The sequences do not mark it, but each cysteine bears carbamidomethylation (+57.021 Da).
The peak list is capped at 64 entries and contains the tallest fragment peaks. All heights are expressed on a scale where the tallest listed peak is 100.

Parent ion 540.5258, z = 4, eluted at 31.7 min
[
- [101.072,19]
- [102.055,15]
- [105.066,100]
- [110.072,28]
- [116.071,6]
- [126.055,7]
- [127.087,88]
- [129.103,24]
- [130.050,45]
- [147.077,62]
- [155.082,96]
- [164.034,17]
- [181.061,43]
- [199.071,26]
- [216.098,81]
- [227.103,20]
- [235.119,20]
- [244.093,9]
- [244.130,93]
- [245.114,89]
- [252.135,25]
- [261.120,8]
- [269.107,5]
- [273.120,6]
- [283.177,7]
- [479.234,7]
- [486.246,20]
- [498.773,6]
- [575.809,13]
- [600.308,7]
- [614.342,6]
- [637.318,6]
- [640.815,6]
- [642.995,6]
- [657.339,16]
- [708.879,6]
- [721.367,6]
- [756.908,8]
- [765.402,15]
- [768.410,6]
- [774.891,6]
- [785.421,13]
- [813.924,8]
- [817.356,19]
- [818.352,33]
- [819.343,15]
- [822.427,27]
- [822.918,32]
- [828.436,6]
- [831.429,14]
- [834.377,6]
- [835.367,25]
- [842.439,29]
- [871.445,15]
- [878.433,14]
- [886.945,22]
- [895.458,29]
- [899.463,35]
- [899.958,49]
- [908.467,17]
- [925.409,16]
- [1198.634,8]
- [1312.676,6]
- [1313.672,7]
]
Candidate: TMENLKQGQFTHTRNQPK at M+1
Chance of being right: 35%
Could also be: TMEN(deam)LKQGQFTHTRNQPK [20%]; anything else [45%]
Ion assignments (top candidate): 101.072 [Q immonium], 102.055 [E immonium], 110.072 [H immonium], 129.103 [y1-H2O], 235.119 [y4-NH3++], 657.339 [y11++], 721.367 [y12++], 785.421 [y13++], 1313.672 [y11]

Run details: Sample origin: Homo sapiens. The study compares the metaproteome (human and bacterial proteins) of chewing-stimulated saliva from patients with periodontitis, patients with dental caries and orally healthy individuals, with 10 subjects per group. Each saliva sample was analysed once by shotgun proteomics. Sample conditions: material: stimulated saliva; extract: LysC and trypsin digest; method: nano-LC C18 reversed phase, Q Exactive HF, top12 DDA HCD. Protein digestion was performed with trypsin. MS/MS fragmentation: HCD.